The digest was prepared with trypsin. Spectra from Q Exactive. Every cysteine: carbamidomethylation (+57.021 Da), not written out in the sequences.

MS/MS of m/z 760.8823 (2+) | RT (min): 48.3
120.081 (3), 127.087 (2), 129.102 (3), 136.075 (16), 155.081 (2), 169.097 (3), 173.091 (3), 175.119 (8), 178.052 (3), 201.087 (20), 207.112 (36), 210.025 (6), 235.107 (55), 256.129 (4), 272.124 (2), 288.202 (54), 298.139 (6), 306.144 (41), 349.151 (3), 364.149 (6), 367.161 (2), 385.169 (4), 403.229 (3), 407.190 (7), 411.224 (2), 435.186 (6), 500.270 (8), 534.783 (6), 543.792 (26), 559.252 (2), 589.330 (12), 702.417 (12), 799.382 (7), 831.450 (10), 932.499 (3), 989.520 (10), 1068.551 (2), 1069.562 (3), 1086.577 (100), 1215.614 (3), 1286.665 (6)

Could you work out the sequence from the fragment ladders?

Precursor record: m/z 760.8823 | charge 2+ | neutral mass 1519.750 Da.

y series from the C-terminal end, starting value H2O + H+ (19.018):
y1 175.119: +156.101 = R
y2 288.202: +113.083 = L/I
y3 403.229: +115.027 = D
y5 589.330: +186.101 = possibly S + V
y6 702.417: +113.087 = L/I
y7 831.450: +129.033 = E
y8 932.499: +101.049 = T
y9 989.520: +57.021 = G
y10 1086.577: +97.057 = P
y11 1215.614: +129.037 = E
y12 1286.665: +71.051 = A
Mass difference, last y ion to MH+: 234.09 = possibly A + Y, or F + S, or H + P

The b series goes from the N-terminus, and its starting value is a proton (1.007):
b2 235.107: +234.100 = possibly A + Y, or F + S, or H + P
b3 306.144: +71.037 = A
b4 435.186: +129.042 = E

Partial sequence: [234.100]AEPGTEL[186.101]DLR. Each L may be isoleucine.

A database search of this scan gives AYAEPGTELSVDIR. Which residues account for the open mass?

- AY: calculated 234.100, observed 234.100
- SV: calculated 186.100, observed 186.101
Total: 1519.752 Da calculated, 1519.750 Da from the precursor.

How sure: 0.99
Explained peaks: 127.087 is internal PG-CO, 136.075 is Imm-Y, 155.081 is internal PG, 173.091 is internal AE-CO, 175.119 is y1, 201.087 is internal AE, 207.112 is a2, 235.107 is b2, 256.129 is internal PGT, 288.202 is y2, 298.139 is internal AEP, 306.144 is b3, 364.149 is internal YAE, 385.169 is internal EPGT, 403.229 is y3, 407.190 is a4, 435.186 is b4, 534.783 is y10-H2O^2, 543.792 is y10^2, 589.330 is y5, 702.417 is y6, 831.450 is y7, 932.499 is y8, 989.520 is y9, 1086.577 is y10, 1215.614 is y11, 1286.665 is y12